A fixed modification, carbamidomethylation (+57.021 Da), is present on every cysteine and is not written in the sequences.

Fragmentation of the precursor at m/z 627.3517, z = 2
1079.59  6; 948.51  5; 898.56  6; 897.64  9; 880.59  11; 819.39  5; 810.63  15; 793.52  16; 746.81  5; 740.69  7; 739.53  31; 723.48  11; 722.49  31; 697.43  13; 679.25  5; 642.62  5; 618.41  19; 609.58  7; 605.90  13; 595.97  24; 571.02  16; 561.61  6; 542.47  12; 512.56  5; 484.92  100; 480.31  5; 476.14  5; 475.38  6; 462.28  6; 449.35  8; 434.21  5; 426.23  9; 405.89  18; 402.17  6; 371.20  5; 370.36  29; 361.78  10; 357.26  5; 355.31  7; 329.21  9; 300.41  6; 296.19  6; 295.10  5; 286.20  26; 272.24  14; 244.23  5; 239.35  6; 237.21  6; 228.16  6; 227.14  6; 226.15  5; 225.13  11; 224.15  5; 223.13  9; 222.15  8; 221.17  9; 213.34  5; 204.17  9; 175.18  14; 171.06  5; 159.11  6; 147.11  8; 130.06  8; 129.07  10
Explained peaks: 175.18: y1 +R, 272.24: y2 +P, 739.53: y6, 370.36: y6²⁺, 810.63: y7 +A, 405.89: y7²⁺, 897.64: y8 +S, 449.35: y8²⁺, 484.92: y9²⁺ +A, 542.47: y10²⁺ +D, 571.02: y11²⁺ +G, 171.06: b2 +LG, 286.20: b3 +D, 357.26: b4 +A, 1079.59: b11, 722.49: y6-NH3, 793.52: y7-NH3, 880.59: y8-NH3, 426.23: b5-H2O, 329.21: a4, 697.43: a8, 618.41: parent-H2O²⁺, 723.48: y6-NH3+i, 740.69: y6+i, 898.56: y8+i
First choice: LGDASAPITRPR
P(correct): 0.99
Mods: none | Protein's organism: Mycolicibacterium smegmatis | Precursor neutral mass: 1252.689 Da | Order taken from the database: P7-R10

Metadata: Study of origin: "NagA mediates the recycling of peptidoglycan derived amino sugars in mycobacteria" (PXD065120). The sample material stems from Mycolicibacterium smegmatis. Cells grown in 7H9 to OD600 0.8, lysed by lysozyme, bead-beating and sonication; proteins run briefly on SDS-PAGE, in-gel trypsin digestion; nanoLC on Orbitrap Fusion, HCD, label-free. Proteolysis: trypsin. For these measurements the instrument was Orbitrap Fusion. MS2 resolution: low (0.5 m/z tolerance).